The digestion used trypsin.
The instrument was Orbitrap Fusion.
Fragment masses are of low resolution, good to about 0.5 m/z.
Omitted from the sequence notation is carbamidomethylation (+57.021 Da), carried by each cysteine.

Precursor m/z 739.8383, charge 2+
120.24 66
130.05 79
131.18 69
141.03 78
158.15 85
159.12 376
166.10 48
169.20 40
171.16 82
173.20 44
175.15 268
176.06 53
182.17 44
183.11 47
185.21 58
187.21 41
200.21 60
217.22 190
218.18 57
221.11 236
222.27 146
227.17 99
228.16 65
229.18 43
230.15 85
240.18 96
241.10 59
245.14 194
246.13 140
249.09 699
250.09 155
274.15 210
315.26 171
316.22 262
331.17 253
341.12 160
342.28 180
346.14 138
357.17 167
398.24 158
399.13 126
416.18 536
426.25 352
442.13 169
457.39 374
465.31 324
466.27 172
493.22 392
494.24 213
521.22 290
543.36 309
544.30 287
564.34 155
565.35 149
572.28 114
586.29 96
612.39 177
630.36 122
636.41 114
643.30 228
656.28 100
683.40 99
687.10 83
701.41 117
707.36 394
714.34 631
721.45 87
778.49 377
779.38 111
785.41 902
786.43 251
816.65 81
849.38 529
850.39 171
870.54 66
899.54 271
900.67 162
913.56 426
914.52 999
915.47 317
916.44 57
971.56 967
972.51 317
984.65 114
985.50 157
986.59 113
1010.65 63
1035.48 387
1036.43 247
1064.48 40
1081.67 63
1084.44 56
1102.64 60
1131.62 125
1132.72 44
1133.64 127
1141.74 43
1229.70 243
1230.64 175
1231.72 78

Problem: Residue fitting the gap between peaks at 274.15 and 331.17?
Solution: The residue matching the gap of 57.02 is glycine (G), residue mass 57.02.

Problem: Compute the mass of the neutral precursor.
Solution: By the relation M = (m/z − 1.00728) × 2, M is 1477.662 Da.

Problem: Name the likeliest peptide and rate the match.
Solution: {"TGDGLWAAADQM(+15.99)AR": "99%"}

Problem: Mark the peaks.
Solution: 141.03 [b2-H2O], 158.15 [y1-NH3], 175.15 [y1], 274.15 [b3], 331.17 [b4], 426.25 [b5-H2O], 521.22 [y4], 612.39 [b6-H2O], 630.36 [b6], 636.41 [y5], 683.40 [b7-H2O], 701.41 [b7], 707.36 [y6], 778.49 [y7], 779.38 [y7 isotope], 849.38 [y8], 850.39 [y8 isotope], 1035.48 [y9], 1036.43 [y9 isotope]